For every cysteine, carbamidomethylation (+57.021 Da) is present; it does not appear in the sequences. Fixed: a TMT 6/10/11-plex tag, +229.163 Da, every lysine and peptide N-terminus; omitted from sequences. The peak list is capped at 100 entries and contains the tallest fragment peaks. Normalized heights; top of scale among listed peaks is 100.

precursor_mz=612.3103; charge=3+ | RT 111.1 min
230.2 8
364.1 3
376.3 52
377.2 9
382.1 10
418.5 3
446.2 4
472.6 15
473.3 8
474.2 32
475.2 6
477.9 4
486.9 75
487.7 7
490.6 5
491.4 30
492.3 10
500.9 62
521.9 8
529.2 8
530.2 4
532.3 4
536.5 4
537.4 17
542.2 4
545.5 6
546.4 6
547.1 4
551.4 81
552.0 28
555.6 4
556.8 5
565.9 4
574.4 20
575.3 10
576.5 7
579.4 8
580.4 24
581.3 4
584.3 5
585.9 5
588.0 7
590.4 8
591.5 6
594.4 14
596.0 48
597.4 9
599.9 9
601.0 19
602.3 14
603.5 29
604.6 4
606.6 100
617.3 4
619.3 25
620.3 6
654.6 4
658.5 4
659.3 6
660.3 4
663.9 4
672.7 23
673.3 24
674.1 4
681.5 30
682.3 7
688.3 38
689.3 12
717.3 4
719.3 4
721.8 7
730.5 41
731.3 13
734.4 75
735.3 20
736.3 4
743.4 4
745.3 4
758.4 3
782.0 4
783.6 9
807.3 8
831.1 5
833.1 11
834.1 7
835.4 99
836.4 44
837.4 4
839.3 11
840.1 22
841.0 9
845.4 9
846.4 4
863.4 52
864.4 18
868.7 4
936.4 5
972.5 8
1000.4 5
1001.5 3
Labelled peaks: 376.3 = y1; 491.4 = y2; 619.3 = y3; 734.4 = y4; 863.4 = y5; 1000.4 = y6; 500.9 = y6²⁺; 574.4 = y7²⁺; 681.5 = y9²⁺; 474.2 = b2; 688.3 = b4; 835.4 = b5; 972.5 = b6; 486.9 = b6²⁺; 551.4 = b7²⁺; 730.5 = b10²⁺; 473.3 = y2-H2O; 602.3 = y3-NH3; 845.4 = y5-H2O; 599.9 = b8-H2O²⁺; 446.2 = a2; 606.6 = precursor-H2O³⁺; 377.2 = y1 iso1; 475.2 = b2 iso1; 492.3 = y2 iso1; 620.3 = y3 iso1; 689.3 = b4 iso1; 735.3 = y4 iso1; 836.4 = b5 iso1; 864.4 = y5 iso1; 1001.5 = y6 iso1
Top candidate: EDTLFHEDQDK
Posterior probability: 0.99
Modifications: only the fixed ones
Monoisotopic mass: 1833.9151 Da
Error: -3.3 ppm
Order not fixed by the main ion series: E1-D2, T3-L4

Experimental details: organism=Rattus norvegicus. Experimental condition: strain: Han Wistar (RjHan:WI); time: 12 weeks on diet; diet: CDAA and CSAA animals mixed in one TMT plex. The digest was prepared with trypsin. Which instrument and fragmentation? Orbitrap Fusion Lumos and CID. Fragment tolerance: 0.5 m/z.